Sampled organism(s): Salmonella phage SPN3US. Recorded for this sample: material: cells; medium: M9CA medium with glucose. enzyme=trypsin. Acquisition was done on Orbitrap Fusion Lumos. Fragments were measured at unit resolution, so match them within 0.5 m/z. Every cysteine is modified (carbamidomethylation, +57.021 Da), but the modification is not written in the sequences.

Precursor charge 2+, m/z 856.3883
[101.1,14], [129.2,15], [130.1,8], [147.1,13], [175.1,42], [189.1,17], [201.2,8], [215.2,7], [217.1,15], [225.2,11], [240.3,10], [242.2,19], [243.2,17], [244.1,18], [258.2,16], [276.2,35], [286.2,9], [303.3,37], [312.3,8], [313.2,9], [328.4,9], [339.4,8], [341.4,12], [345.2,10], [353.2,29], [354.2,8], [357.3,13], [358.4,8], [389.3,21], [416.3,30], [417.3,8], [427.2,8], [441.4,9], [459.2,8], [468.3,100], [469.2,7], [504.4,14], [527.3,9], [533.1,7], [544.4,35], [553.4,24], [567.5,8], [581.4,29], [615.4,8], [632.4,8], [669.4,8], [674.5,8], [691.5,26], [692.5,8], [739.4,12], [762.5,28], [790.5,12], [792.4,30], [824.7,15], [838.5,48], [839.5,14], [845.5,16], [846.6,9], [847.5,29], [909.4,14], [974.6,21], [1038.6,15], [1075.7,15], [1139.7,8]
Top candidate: SEQNNTEM(+15.99)AFQIQR, probability 0.99
Molecular formula: C69H110N22O27S
Theoretical neutral mass: 1710.7631 Da
Error: -0.6 ppm
Explained intensity: 31%
Cleavages seen: 12 of 13
Order not shown by the fragments: S1-E2
Peak labels: 175.1 y1, 189.1 a2, 217.1 b2, 286.2 y2-NH3, 303.3 y2, 345.2 b3, 416.3 y3, 417.3 y3 iso1, 459.2 b4, 544.4 y4, 691.5 y5, 692.5 y5 iso1, 762.5 y6, 847.5 precursor-H2O 2+, 909.4 y7, 1038.6 y8, 1139.7 y9